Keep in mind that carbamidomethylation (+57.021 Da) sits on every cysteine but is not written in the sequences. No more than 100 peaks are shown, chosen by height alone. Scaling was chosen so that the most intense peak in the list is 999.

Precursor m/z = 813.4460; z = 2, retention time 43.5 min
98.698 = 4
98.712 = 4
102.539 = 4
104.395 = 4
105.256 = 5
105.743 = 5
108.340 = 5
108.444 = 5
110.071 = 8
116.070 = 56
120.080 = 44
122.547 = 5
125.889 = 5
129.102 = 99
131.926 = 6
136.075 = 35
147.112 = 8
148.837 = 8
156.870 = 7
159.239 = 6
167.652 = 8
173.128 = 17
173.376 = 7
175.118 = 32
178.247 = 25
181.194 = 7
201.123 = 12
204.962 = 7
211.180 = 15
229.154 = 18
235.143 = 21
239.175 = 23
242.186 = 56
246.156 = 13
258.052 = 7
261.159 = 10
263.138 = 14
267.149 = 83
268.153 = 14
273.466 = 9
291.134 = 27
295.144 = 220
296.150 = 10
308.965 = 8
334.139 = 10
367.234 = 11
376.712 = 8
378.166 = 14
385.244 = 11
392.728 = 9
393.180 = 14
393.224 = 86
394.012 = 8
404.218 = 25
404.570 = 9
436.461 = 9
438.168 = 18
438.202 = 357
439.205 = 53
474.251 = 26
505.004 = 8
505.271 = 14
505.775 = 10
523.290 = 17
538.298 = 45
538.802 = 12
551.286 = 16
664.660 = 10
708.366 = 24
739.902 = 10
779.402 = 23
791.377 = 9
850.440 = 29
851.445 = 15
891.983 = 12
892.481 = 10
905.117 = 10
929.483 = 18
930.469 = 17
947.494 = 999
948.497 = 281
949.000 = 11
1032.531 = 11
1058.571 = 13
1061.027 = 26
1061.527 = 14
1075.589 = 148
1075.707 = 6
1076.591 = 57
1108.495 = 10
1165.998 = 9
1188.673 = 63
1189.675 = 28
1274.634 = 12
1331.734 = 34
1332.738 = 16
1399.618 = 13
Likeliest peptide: FFE[Methyl]LKPAATVDAFR
Confidence: fairly confident, 90%
PTMs: methylation on E3
Molecular formula: C78H116N18O20
Mass error: +9.9 ppm
Bond coverage: 10 of 13
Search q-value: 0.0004
Residues the ladder does not order: T9-D11, A12-F13
Annotation:
- 120.080: imm. F
- 173.128: int TV-CO
- 175.118: y1
- 201.123: int TV
- 242.186: int LK
- 263.138: int FE[Methyl]-CO
- 267.149: a2
- 268.153: a2 13C
- 291.134: int FE[Methyl]
- 295.144: b2
- 296.150: b2 13C
- 334.139: int DAF
- 367.234: int E[Methyl]LK-H2O
- 385.244: int E[Methyl]LK
- 393.224: y3
- 404.218: int FE[Methyl]L
- 438.202: b3
- 439.205: b3 13C
- 474.251: y9++
- 523.290: a4
- 538.298: y10++
- 538.802: y10++ 13C
- 551.286: b4
- 708.366: y6
- 739.902: y13++
- 779.402: y7
- 850.440: y8
- 851.445: y8 13C
- 929.483: y9-H2O
- 930.469: y9-NH3
- 947.494: y9
- 948.497: y9 13C
- 1058.571: y10-NH3
- 1075.589: y10
- 1076.591: y10 13C
- 1188.673: y11
- 1189.675: y11 13C
- 1331.734: y12
- 1332.738: y12 13C

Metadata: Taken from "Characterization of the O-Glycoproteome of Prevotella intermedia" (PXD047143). Species of origin: Prevotella intermedia ATCC 25611 = DSM 20706. The sample: strain: ATCC 25611. Cleavage enzyme: trypsin. The spectra were recorded on Orbitrap Fusion Lumos.